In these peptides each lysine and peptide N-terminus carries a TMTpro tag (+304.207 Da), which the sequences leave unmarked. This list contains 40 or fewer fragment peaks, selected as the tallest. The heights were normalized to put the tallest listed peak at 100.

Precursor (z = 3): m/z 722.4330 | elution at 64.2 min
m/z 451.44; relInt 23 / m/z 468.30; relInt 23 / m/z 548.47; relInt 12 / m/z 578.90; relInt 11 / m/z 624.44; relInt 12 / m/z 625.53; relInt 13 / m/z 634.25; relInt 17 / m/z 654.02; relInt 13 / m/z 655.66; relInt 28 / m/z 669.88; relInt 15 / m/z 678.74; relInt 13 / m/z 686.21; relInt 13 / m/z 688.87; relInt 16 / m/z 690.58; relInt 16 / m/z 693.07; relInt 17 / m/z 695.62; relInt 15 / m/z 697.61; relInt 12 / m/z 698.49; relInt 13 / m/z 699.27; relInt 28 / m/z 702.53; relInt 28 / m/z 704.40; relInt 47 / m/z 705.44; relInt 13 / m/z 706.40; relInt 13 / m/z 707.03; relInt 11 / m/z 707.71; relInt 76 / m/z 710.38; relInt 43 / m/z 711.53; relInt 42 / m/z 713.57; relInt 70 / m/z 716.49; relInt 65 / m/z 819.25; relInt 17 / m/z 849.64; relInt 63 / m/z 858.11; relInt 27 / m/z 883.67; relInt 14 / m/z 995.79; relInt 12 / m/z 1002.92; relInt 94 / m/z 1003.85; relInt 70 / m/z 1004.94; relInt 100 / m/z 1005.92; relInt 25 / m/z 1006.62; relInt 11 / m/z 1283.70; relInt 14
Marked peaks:
451.44  y1
883.67  y2
578.90  y5++
849.64  y10++
468.30  b1
858.11  b10++
716.49  p-H2O+++
Best hit: YPLTTEAAMKK
Confidence in the match: 98%
Formula: C80[13C]21H168N16[15N]6O26S | Bond coverage: 4 of 10 | Protein's organism: Drosophila melanogaster | Order not shown by the fragments: P2-E6, A7-M9

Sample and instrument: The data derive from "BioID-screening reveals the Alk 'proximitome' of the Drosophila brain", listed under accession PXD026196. The sample was prepared from Drosophila melanogaster. Cleavage enzyme: trypsin. The mass spectrometer used was Orbitrap Fusion Lumos, with CID as the fragmentation method. Fragments were measured at unit resolution, so match them within 0.5 m/z.